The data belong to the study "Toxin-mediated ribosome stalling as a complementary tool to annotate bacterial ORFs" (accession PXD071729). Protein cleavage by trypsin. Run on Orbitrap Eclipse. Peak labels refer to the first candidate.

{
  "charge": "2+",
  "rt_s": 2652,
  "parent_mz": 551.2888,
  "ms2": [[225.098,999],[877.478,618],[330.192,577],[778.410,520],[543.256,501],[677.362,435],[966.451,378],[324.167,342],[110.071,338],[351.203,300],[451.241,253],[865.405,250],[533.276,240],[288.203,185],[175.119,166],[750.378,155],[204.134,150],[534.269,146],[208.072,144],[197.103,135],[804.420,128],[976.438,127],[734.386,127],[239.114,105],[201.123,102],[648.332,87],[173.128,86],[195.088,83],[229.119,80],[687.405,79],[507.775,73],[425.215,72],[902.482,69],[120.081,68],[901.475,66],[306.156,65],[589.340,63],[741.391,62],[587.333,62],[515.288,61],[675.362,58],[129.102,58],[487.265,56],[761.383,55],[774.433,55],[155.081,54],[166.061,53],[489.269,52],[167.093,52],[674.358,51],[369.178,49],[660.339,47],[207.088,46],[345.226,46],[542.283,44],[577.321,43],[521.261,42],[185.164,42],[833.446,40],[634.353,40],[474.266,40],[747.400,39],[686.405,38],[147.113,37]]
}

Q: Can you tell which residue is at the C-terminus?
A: Arginine, symbol R.

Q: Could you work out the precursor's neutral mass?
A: Using (m/z − 1.00728) × 2, the mass is 1100.563 Da.

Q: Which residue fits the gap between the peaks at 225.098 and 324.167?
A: The spacing comes out at 99.069. That corresponds to valine (V), residue mass 99.068.

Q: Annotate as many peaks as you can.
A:
225.098  b2+
877.478  y7+
778.410  y6+
677.362  y5+
324.167  b3+
110.071  imm H
288.203  y2+
175.119  y1+
197.103  a2+
507.775  y8++
425.215  b4+
306.156  b3-H2O+
761.383  y6-NH3+
660.339  y5-NH3+
207.088  b2-H2O+
542.283  prec-H2O++

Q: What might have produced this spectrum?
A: SHVTPYELR
Match confidence: 99%
Looks chimeric with: LSPGVDTVGTR, charge 2, m/z 551.30; its peaks: b2+ 201.123, y6+ 648.332, y7+ 747.400, y8+ 804.420, y9+ 901.475